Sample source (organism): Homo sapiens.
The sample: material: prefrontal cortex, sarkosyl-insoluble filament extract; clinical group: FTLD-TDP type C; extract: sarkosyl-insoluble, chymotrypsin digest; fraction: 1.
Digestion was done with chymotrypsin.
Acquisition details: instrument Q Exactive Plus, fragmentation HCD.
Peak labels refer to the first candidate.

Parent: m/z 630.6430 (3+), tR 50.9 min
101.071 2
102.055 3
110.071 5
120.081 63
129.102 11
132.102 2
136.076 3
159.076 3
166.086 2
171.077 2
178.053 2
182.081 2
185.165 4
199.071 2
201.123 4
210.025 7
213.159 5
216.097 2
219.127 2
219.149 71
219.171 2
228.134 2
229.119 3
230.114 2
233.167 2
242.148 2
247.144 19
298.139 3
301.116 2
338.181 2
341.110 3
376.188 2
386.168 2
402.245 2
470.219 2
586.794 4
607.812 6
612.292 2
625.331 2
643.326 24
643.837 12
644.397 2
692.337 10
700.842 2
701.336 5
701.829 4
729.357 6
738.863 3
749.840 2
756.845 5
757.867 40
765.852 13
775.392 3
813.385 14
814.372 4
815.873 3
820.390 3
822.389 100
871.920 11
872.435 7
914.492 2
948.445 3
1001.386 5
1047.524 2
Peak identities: y1+ at 132.102 | y3+ at 402.245 | y10++ at 607.812 | y11++ at 643.326 | y12++ at 700.842 | y13++ at 729.357 | y14++ at 757.867 | y15++ at 822.389 | y16++ at 871.920 | b2+ at 247.144 | b3+ at 376.188 | y12-NH3++ at 692.337 | y15-H2O++ at 813.385 | a2+ at 219.149 | internal-VE-CO at 201.123 | internal-IN at 228.134 | internal-VE at 229.119 | internal-QI at 242.148 | internal-GGDA at 301.116 | Imm-Q at 101.071 | Imm-E at 102.055 | Imm-F at 120.081
Rank 1: FVEGGDAGNREDQINRL
Est. probability: 0.99
Elemental formula: C78H124N26O29 | Calculated monoisotopic mass: 1888.9028 Da | Explained intensity: 72% | Bond coverage: 9 of 16 | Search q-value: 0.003 | Protein: Large ribosomal subunit protein uL30 (RPL7, P18124) | Precursor neutral mass: 1888.907 Da | Order not fixed by the main ion series: G8-I14, N15-R16